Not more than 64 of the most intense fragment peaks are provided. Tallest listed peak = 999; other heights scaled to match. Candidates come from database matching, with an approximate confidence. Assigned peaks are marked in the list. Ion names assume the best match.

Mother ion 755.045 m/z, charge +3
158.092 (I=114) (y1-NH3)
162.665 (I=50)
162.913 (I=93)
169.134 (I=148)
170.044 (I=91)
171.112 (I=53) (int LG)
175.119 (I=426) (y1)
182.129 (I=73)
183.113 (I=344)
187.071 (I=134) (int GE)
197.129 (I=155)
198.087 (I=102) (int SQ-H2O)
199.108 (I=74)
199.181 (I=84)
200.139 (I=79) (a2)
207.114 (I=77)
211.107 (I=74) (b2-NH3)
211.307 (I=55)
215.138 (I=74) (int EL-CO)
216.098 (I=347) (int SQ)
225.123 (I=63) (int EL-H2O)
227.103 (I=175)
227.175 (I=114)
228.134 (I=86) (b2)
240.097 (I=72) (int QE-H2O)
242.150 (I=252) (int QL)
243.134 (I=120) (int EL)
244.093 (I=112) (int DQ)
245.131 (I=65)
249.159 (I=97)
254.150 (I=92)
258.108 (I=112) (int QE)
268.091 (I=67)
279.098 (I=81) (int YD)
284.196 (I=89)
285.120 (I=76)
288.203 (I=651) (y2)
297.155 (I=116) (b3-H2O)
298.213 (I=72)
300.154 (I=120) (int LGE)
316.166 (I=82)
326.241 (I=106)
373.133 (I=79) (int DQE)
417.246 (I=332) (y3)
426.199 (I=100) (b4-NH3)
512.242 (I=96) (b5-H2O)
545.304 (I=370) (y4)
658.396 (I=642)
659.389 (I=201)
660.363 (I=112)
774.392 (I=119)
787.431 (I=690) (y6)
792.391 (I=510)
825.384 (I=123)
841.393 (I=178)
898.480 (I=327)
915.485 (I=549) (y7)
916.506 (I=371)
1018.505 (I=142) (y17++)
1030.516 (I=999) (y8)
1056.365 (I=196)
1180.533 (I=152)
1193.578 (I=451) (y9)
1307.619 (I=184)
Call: QVSQSQLGELYDQELQELR
Posterior probability: 99%
Modifications: none
Formula: C96H155N27O36
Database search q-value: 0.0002
Precursor neutral mass: 2262.113 Da
Order taken from the database: Q1-V2, S3-L10, E14-L15

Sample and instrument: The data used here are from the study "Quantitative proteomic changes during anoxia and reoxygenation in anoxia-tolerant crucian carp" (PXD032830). Sample details: organism: Carassius carassius. Proteolysis: trypsin. Which instrument? Q Exactive.